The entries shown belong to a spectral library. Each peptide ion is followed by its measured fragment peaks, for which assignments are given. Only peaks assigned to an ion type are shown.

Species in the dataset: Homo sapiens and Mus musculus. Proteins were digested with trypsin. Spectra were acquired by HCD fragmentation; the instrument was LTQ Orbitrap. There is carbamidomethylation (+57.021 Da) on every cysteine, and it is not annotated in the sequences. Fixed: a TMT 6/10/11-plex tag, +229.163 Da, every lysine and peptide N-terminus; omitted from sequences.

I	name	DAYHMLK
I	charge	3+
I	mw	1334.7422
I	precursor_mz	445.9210
# Mass  Intensity  Ion
110.071  0.922  imm. H
136.076  0.108  imm. Y
230.171  0.271  whole tag
269.107  0.035  int. HM
301.130  0.011  int. YH
345.198  0.282  b1
358.683  0.083  b4^2
359.250  0.013  y1-NH3
376.277  0.479  y1
379.234  0.021  y4^2
388.241  0.233  a2
416.236  0.762  b2
489.361  0.481  y2
551.304  0.438  a3
579.299  1.000  b3
620.402  0.281  y3
688.363  0.062  a4
716.358  0.098  b4
757.461  0.017  y4
Probability correct: 99%

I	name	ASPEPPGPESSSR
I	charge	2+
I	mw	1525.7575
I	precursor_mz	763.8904
# Mass  Intensity  Ion
155.081  0.038  int. PG
158.092  0.056  y1-NH3
167.081  0.038  int. SP-H2O
175.119  0.209  y1
185.092  0.047  int. SP
199.107  0.070  int. PE-CO
227.102  0.146  int. PE
230.170  1.000  whole tag
245.124  0.042  y2-NH3
252.134  0.087  int. PPG
262.151  0.044  y2
273.212  0.365  a1
284.124  0.042  int. GPE
296.124  0.043  int. SPE-H2O
301.207  0.811  b1
314.134  0.058  int. SPE
324.156  0.036  int. PEP
331.658  0.039  y6^2
349.183  0.037  y3
360.244  0.233  a2
370.229  0.038  b2-H2O
381.176  0.072  int. EPPG
388.239  0.428  b2
408.696  0.046  y8^2
436.215  0.191  y4
457.222  0.072  y9^2
478.229  0.084  int. PEPPG
547.250  0.041  y5-H2O
565.259  0.044  y5
586.339  0.283  a4
614.334  0.470  b4
662.310  0.086  y6
702.304  0.064  y7-NH3
711.386  0.059  b5
719.331  0.149  y7
754.880  0.061  precursor-H2O^2
799.358  0.083  y8-NH3
816.383  0.192  y8
865.461  0.053  b7
895.425  0.145  y9-H2O
896.410  0.285  y9-NH3
913.436  0.937  y9
1024.467  0.061  y10-H2O
1042.474  0.037  y10
1139.530  0.230  y11
1226.561  0.122  y12
Probability correct: 90%

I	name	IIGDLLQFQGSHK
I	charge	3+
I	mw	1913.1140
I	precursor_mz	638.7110
# Mass  Intensity  Ion
110.071  0.114  imm. H
120.081  0.207  imm. F
199.180  0.015  int. LL-CO
225.098  0.024  int. SH
227.175  0.014  int. LL
230.170  0.433  whole tag
242.149  0.039  int. LQ
248.139  0.029  int. QF-CO
257.171  0.142  y2^2
276.134  0.050  int. QF
286.139  0.037  int. IGD
300.687  0.039  y3^2
315.259  0.096  a1
320.192  0.012  y4-H2O^2
329.197  0.050  y4^2
333.155  0.015  int. FQG
343.254  0.185  b1
376.276  0.455  y1
384.221  0.043  y5-H2O^2
384.714  0.090  y5-NH3^2
399.223  0.015  int. IGDL
456.338  0.105  b2
466.761  0.049  y6^2
513.335  0.195  y2
513.361  0.026  b3
521.785  0.024  y7-H2O^2
522.278  0.039  y7-NH3^2
582.356  0.012  y3-H2O
600.367  0.115  y3
628.387  1.000  b4
657.388  0.397  y4
713.475  0.063  a5
741.471  0.904  b5
767.434  0.047  y5-H2O
768.421  0.160  y5-NH3
785.446  0.099  y5
826.559  0.051  a6
854.554  0.435  b6
932.515  0.174  y6
954.617  0.037  a7
982.612  0.220  b7
1042.562  0.014  y7-H2O
1043.548  0.051  y7-NH3
1060.573  0.032  y7
1101.687  0.015  a8
1129.682  0.036  b8
Probability correct: 99%